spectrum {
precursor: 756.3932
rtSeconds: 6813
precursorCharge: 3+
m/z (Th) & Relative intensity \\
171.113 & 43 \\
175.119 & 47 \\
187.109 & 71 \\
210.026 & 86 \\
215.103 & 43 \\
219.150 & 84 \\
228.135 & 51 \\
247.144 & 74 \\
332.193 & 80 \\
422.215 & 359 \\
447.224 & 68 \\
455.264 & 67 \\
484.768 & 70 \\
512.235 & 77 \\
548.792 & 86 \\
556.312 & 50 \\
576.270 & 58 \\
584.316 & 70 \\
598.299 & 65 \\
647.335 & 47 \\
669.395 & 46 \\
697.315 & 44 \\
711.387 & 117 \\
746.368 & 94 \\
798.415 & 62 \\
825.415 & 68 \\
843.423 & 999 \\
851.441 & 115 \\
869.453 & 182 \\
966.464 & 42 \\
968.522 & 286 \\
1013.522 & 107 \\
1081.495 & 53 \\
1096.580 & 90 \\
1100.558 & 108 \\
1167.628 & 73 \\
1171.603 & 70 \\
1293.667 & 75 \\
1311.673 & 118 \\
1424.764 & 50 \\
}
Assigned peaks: 171.113 int. AV, 187.109 a2, 215.103 b2, 219.150 int. VF-CO, 228.135 int. VQ, 247.144 int. VF, 332.193 y3, 422.215 y8++, 447.224 y4, 484.768 b9++, 512.235 int. PGLED, 548.792 b10++, 576.270 y5, 584.316 b11++, 598.299 b5, 647.335 b13-H2O++, 711.387 b6, 746.368 y7, 798.415 b7, 825.415 y8-H2O, 843.423 y8, 851.441 b8-H2O, 869.453 b8, 968.522 b9, 1013.522 y10, 1096.580 b10, 1100.558 y11, 1167.628 b11, 1171.603 y12, 1293.667 b13-H2O, 1311.673 b13, 1424.764 b14
Peptide candidates:
* DVFVHISAVQASGLPGLEDGQK (confident)
Modified residues: none; Formula: C100H159N27O33; Theoretical neutral mass: 2266.1594 Da; Mass error: -0.7 ppm; Residues whose order the peaks leave open: D1-V2, F3-H5, G16-L17, G20-K22

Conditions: The digesting enzyme was trypsin. The data come from Q Exactive.